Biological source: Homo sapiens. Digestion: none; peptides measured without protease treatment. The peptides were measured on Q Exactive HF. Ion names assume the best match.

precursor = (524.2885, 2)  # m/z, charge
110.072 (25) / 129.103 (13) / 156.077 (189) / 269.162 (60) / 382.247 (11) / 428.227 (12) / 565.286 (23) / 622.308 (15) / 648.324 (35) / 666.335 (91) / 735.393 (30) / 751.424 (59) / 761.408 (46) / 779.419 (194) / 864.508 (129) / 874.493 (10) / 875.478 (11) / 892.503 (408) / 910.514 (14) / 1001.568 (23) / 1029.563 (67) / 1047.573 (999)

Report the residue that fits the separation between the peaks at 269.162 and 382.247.
That is a gap of 113.085, so it matches leucine or isoleucine (L/I) (residue mass 113.084).

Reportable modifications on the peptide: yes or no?
None to report.

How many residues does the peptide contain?
Number of residues: 9.

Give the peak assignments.
1047.573 precursor, 892.503 b8, 779.419 b7, 156.077 y1, 864.508 a8, 666.335 b6, 269.162 y2, 751.424 a7, 761.408 b7-18, 648.324 b6-18, 110.072 immonium H, 565.286 b5, 428.227 b4, 875.478 b8-17, 382.247 y3, 874.493 b8-18

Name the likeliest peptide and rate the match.
RAAEHTLLH
Chance of being right: 0.99

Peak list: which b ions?
b4, b5, b6, b7 and b8.

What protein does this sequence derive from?
3'-5' exoribonuclease HELZ2 (HELZ2, Q9BYK8), residues 957 to 965.

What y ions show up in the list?
y1, y2 and y3.